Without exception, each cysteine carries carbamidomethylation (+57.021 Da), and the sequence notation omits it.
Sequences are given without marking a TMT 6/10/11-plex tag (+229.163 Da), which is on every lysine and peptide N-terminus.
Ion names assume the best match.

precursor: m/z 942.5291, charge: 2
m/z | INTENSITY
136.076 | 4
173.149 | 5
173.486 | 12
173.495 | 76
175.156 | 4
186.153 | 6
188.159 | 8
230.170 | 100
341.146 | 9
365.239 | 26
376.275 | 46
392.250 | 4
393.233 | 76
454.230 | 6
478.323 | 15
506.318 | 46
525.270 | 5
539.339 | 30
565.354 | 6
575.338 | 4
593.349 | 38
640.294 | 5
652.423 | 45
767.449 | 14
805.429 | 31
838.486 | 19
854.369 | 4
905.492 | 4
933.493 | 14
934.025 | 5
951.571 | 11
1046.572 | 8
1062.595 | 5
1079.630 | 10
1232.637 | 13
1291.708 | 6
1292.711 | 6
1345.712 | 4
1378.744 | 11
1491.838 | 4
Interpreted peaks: 376.275 y_1 +K; 539.339 y_2 +Y; 652.423 y_3 +L; 767.449 y_4 +D; 838.486 y_5 +A; 951.571 y_6 +L; 1079.630 y_7 +Q; 1291.708 y_9 +PD; 1378.744 y_10 +S; 1491.838 y_11 +I; 393.233 b_1 +Y; 506.318 b_2 +I; 593.349 b_3 +S; 805.429 b_5 +PD; 933.493 b_6 +Q; 1046.572 b_7 +L; 1232.637 b_9 +AD; 1345.712 b_10 +L; 1062.595 y_7-NH3; 575.338 b_3-H2O; 365.239 a_1; 478.323 a_2; 565.354 a_3; 905.492 a_6; 934.025 p-NH3²⁺; 341.146 internal PDQ; 454.230 internal PDQL; 525.270 internal PDQLA; 640.294 internal PDQLAD; 136.076 immonium Y; 230.170 intact tag; 1292.711 y_9 iso1
Top hit: YISPDQLADLYK (confident, 99%)
Modifications: only the fixed ones | Chemical formula: C82[13C]8H140N16[15N]2O25 | Calculated mass: 1883.0446 Da | Mass error: -0.5 ppm | Taxon: Sus scrofa

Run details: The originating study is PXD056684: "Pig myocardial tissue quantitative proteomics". This sample is of Sus scrofa domesticus origin. The sample: strain: Large White; material: myocardial tissue. Digested with trypsin. Mass spectrometer Orbitrap Fusion, fragmentation HCD.